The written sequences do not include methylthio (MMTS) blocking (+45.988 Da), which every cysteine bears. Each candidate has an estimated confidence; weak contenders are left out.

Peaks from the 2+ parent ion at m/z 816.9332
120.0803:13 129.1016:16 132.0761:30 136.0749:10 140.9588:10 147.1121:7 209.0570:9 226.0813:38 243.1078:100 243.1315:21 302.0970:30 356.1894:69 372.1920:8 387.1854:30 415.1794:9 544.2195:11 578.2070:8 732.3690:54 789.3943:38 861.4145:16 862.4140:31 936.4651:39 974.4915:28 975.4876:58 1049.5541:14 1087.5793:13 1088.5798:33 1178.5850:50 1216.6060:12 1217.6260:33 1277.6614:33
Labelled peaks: y1 +K 147.1121 | y6 732.3690 | y7 +G 789.3943 | y8 +F 936.4651 | y9 +I 1049.5541 | y10 +E 1178.5850 | y11 +V 1277.6614 | b2 +NQ 243.1078 | b3 +L 356.1894 | y1-H2O 129.1016 | b2-NH3 226.0813 | EI internal 243.1315 | imm. F 120.0803
Candidates:
1) NQLVEIFGEEDVLK | 90%
Modified residues: none
Elemental formula: C73H117N17O25
Monoisotopic mass: 1631.8407 Da
Error: +6.9 ppm
Cleavages seen: 8 of 13
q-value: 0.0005
Source protein: Multisubstrate pseudouridine synthase 7 (PUS7, Q08647)
Position in protein: 121-134

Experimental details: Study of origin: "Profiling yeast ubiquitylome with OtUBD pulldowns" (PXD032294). The sample under study is from Saccharomyces cerevisiae. Sample conditions: material: whole cell lysate, affinity pulldown eluate; medium: YPD; time: mid-exponential phase. For digestion, trypsin was used. Analysis was carried out on Q Exactive.